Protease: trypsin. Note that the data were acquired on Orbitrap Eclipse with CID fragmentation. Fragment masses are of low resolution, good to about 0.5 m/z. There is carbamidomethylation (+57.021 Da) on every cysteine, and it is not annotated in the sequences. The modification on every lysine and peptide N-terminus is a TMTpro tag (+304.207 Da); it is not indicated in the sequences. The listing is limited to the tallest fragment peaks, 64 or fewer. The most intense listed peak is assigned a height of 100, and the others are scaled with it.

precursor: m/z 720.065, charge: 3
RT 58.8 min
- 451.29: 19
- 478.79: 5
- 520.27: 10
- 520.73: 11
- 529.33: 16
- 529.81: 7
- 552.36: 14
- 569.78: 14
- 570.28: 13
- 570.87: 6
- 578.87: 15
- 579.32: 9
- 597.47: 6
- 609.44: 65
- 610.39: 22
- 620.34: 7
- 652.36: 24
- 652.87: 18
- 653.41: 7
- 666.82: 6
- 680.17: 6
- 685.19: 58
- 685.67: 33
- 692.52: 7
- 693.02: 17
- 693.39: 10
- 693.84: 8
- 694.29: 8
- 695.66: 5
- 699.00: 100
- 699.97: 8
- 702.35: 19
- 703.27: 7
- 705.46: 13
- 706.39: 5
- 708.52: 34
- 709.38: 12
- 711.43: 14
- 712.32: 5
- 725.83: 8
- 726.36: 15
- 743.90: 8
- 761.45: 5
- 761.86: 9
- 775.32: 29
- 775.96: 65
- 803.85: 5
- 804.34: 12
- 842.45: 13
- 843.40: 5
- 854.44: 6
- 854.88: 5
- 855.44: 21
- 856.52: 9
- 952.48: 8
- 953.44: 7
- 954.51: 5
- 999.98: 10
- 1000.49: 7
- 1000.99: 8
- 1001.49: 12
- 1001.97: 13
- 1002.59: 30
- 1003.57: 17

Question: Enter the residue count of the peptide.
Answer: Residues: 15.

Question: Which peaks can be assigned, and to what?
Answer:
451.29	y1
552.36	y2
609.44	y3
708.52	y4
855.44	y5
1002.59	y6
705.46	b4
842.45	b5
478.79	b7(2+)
529.33	b8(2+)
578.87	b9(2+)
652.36	b10(2+)
726.36	b11(2+)
520.27	b8-18(2+)
610.39	y3 M+1
706.39	b4 M+1
709.38	y4 M+1
843.40	b5 M+1
856.52	y5 M+1
1003.57	y6 M+1

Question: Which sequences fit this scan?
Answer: ETVAHGGTVM[Oxidation]FVGTK [0.99]

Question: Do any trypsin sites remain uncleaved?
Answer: It has none.

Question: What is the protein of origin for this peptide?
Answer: Small ribosomal subunit protein uS2 (rpsB, A0A291QG86), residues 59 to 73.